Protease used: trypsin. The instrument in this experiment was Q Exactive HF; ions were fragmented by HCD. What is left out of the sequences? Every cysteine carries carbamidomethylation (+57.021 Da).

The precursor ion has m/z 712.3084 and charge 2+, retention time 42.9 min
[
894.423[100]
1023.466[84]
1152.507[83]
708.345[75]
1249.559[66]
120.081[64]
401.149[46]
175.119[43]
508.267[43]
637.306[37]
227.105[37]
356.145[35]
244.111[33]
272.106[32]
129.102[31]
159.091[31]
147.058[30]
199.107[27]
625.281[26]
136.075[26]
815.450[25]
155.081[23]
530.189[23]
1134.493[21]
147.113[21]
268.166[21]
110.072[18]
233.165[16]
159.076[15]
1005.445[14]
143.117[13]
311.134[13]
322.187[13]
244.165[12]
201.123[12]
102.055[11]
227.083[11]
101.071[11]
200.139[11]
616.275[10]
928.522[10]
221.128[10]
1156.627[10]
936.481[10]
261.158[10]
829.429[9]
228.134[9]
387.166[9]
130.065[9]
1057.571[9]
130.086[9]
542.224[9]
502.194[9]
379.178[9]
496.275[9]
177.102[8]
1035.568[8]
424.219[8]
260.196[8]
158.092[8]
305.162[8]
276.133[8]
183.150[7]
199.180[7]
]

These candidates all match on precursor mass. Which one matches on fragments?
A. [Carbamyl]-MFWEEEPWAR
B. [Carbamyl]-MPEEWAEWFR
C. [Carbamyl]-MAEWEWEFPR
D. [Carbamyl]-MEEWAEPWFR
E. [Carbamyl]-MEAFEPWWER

B

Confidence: very likely
Identified fragments:
175.12 y1
322.19 y2
508.27 y3
637.31 y4
708.35 y5
894.42 y6
1023.47 y7
1152.51 y8
1249.56 y9
625.28 y9(2+)
272.11 b2
401.15 b3
530.19 b4
158.09 y1-NH3
305.16 y2-NH3
1134.49 y8-H2O
616.28 y9-H2O(2+)
147.06 a1
244.11 a2
502.19 a4
356.15 internal-PEE
387.17 internal-EWA
542.22 internal-PEEW
102.06 imm. E
120.08 imm. F
159.09 imm. W